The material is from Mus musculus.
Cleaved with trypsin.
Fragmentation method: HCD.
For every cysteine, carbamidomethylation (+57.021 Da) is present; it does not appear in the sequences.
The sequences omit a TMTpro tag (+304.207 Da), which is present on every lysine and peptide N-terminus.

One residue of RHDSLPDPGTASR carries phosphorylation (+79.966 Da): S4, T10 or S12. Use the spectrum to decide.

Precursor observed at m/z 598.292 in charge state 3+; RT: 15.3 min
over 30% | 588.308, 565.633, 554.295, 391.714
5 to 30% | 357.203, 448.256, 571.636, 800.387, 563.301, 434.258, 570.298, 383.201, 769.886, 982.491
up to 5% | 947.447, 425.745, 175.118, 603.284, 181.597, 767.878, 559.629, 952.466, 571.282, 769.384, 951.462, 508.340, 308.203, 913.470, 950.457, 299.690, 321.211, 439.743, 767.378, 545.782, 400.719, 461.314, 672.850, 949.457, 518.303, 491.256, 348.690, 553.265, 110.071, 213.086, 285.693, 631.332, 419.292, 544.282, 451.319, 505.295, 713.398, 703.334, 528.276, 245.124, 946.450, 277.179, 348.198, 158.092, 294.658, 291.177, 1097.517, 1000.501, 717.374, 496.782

Result: site S4, RHDS[Phospho]LPDPGTASR. Looking at y6 at 588.308, b7 2+ at 603.284 and y8 at 800.387, the match is with S4, not with T10. For y6 at 588.308, b7 2+ at 603.284 and y8 at 800.387, S4 gives a match and placement on S12 gives none.

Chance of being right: 99%
Peak assignments: y1 +R at 175.118, y5 at 491.256, y6 +P at 588.308, y6 2+ at 294.658, y7 +D at 703.334, y8 +P at 800.387, y9 +L at 913.470, b1 +R at 461.314, b2 2+ +H at 299.690, b3 +D at 713.398, b3 2+ at 357.203, b7 2+ at 603.284, y1-NH3 at 158.092, y2-NH3 at 245.124, y6-H2O at 570.298, y6-NH3 at 571.282, y10-H3PO4 at 982.491, y11-H3PO4 at 1097.517, b2-NH3 2+ at 291.177, b3-H2O 2+ at 348.198, b3-NH3 2+ at 348.690, b4-H3PO4 2+ at 391.714, b5-H3PO4 2+ at 448.256, b6-H3PO4 2+ at 496.782, b7-H3PO4 2+ at 554.295, b9-H3PO4 2+ at 631.332, b11-H3PO4 2+ at 717.374, prec-H3PO4 3+ at 565.633, internal-PD at 213.086, imm. H at 110.071